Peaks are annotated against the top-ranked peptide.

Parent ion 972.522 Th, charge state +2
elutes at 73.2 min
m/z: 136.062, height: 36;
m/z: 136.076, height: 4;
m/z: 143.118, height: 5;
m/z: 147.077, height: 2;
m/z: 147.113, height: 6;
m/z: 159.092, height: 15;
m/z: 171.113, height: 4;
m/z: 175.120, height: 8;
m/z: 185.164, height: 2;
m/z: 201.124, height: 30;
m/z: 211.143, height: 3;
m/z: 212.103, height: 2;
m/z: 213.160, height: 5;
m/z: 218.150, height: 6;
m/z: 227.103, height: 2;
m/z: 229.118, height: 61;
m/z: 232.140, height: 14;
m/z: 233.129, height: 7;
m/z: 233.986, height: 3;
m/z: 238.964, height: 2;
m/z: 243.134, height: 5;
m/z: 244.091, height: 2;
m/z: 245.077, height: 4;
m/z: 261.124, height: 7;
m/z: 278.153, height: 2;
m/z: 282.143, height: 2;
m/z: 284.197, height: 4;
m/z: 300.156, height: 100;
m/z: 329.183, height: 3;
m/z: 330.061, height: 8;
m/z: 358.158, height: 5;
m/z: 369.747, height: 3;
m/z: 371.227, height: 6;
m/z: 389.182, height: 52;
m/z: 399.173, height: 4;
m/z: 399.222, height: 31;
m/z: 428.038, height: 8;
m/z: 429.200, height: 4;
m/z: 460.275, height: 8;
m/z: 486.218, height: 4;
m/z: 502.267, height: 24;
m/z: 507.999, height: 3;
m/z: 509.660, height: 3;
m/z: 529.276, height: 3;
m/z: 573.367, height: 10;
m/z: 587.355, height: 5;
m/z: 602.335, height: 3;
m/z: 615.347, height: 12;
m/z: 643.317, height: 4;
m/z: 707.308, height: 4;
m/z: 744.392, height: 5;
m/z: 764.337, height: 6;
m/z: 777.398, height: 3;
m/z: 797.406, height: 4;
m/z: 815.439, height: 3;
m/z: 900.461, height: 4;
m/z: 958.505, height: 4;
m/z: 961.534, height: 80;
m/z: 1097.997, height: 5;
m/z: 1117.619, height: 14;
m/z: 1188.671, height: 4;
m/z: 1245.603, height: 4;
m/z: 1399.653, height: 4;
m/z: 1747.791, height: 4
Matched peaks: 147.113 y1+ +K | 218.150 y2+ +A | 460.275 y4+ +LE | 573.367 y5+ +L | 961.534 y8+ +PYQ | 1117.619 y10+ +GV | 1188.671 y11+ +A | 229.118 b2+ +DI | 300.156 b3+ +A | 399.222 b4+ +V | 329.183 y3-H2O+ | 282.143 b3-H2O+ | 201.124 a2+ | 371.227 a4+ | 143.118 int AV-CO | 171.113 int AV | 185.164 int VL-CO | 213.160 int VL | 233.129 int PY-CO | 243.134 int LE | 244.091 int DAG | 245.077 int ED | 261.124 int PY | 284.197 int IAV | 358.158 int LED | 389.182 int PYQ | 429.200 int LEDA | 502.267 int PYQL | 615.347 int PYQLL | 744.392 int PYQLLE | 136.076 imm. Y
Shortlist:
  DIAVLEDAGVPYQLLEAK (confidence 99%)
Modifications: none
Elemental formula: C88H142N20O29
Monoisotopic mass: 1943.0252 Da
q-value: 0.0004
Stretches of unproven order: D1-I2, L5-D7, G9-V10, P11-Q13, L15-E16

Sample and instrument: Proteins were digested with trypsin.